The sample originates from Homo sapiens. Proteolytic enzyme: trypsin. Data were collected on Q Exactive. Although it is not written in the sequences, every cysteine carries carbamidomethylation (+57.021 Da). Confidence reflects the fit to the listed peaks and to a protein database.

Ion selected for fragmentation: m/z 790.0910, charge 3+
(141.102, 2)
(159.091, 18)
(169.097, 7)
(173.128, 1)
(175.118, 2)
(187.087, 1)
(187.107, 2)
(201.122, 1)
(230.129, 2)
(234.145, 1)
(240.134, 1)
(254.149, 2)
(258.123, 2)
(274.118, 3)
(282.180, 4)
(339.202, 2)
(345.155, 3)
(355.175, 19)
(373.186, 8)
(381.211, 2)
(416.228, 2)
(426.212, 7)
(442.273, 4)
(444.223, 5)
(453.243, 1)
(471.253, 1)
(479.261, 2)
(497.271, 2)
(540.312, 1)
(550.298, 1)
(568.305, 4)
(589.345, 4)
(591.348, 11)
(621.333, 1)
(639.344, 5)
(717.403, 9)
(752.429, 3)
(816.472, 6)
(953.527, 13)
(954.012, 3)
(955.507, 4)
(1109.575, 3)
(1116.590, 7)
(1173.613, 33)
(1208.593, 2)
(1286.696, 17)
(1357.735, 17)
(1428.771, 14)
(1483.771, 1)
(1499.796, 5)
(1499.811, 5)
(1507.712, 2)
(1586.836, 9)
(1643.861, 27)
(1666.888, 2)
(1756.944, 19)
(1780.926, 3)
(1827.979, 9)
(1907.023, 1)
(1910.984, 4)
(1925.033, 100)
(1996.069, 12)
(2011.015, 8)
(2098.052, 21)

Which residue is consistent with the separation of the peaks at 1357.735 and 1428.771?
It works out to 71.036, which fits alanine (A) (residue mass 71.037).

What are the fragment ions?
159.09 imm. W, 169.10 b2-18, 175.12 y1, 187.11 b2, 230.13 internal-WA-28, 240.13 internal-APA, 258.12 internal-WA, 274.12 internal-SW, 282.18 internal-PAL, 339.20 internal-PALG, 345.16 internal-SWA, 355.18 b3-18, 373.19 b3, 416.23 a4, 426.21 b4-18, 442.27 y4, 444.22 b4, 497.27 internal-PALGSA, 589.35 y5, 717.40 y6, 816.47 y7, 953.53 y8, 954.01 y19-18(2+), 1116.59 y9, 1173.61 y10, 1286.70 y11, 1357.74 y12, 1428.77 y13, 1499.81 y14, 1586.84 y15, 1643.86 y16, 1756.94 y17, 1827.98 y18, 1907.02 y19-18, 1925.03 y19, 1996.07 y20

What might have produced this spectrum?
VSWAPALGSAAALGYHVQFGPLR
Chance of being right: 0.99

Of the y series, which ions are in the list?
y1, y4, y5, y6, y7, y8, y9, y10, y11, y12, y13, y14, y15, y16, y17, y18, y19 and y20.

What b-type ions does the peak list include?
b2, b3 and b4.